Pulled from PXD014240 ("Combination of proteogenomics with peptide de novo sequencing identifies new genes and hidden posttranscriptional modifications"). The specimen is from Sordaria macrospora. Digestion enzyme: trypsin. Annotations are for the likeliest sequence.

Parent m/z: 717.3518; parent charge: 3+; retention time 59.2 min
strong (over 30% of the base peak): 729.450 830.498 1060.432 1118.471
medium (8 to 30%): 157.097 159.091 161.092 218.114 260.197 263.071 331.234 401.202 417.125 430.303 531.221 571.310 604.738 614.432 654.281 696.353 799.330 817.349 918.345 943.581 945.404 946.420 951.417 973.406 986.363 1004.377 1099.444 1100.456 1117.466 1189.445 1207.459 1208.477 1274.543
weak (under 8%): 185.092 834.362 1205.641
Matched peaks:
157.097 a2
185.092 b2
260.197 y2
263.071 DM(ox) internal
331.234 y3
401.202 ITDA internal
430.303 y4
654.281 b7
729.450 y7
799.330 b8-H2O
817.349 b8
830.498 y8
943.581 y9
945.404 b9
1060.432 b10
1205.641 y11
1207.459 b11
Putative peptide: SPSTHGSYQDM(ox)ITDAIVALK
Probability: 99%
Monoisotopic mass: 2149.0361 Da; Error: -1.2 ppm; Intensity explained: 57%; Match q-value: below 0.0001; Organism: Sordaria macrospora; Neutral mass: 2149.034 Da; Order not fixed by the main ion series: S1-P2, S3-S7, D14-I16, L19-K20